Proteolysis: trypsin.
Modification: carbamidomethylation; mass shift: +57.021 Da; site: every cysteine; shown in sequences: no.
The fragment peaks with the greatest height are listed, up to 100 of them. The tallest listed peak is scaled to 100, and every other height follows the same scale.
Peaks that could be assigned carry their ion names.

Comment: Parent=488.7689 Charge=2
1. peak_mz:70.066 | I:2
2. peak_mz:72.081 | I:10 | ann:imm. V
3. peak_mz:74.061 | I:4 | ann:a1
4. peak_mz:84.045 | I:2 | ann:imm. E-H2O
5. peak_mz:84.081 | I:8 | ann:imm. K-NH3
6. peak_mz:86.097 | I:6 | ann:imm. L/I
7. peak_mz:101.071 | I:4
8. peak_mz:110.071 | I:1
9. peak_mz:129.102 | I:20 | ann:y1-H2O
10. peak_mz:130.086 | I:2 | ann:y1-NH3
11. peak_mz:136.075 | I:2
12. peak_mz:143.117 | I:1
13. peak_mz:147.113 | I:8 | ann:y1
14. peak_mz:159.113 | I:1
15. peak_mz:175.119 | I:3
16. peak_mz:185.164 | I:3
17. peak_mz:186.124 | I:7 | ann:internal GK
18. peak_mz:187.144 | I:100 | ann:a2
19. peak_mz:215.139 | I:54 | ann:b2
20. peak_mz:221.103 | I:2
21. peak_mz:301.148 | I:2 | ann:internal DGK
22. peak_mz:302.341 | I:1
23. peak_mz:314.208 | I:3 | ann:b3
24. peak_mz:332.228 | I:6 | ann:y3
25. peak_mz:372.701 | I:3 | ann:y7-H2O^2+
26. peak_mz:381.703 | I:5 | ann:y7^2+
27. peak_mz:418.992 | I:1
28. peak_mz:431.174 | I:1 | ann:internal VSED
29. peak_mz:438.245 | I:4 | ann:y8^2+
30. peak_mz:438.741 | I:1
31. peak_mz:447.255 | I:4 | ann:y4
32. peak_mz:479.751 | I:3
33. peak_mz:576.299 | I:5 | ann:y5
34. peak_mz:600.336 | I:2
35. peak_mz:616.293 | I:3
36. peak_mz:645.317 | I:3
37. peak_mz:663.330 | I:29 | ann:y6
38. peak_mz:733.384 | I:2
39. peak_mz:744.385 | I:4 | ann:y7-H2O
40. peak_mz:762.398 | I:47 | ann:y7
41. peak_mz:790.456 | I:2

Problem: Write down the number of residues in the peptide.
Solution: 9 amino acid residues.

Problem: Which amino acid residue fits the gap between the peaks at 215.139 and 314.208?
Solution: The spacing of 99.069 matches valine (V), whose residue mass is 99.068.

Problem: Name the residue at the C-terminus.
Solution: It is lysine (K).

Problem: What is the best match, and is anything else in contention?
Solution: TLVSEDGKK (0.99)

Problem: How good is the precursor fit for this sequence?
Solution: The error is -0.4 ppm relative to the theoretical m/z of 488.7691.

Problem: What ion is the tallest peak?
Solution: You are looking at a2 at m/z 187.144, which corresponds to the first 2 residues (TL), charge 1+, minus CO.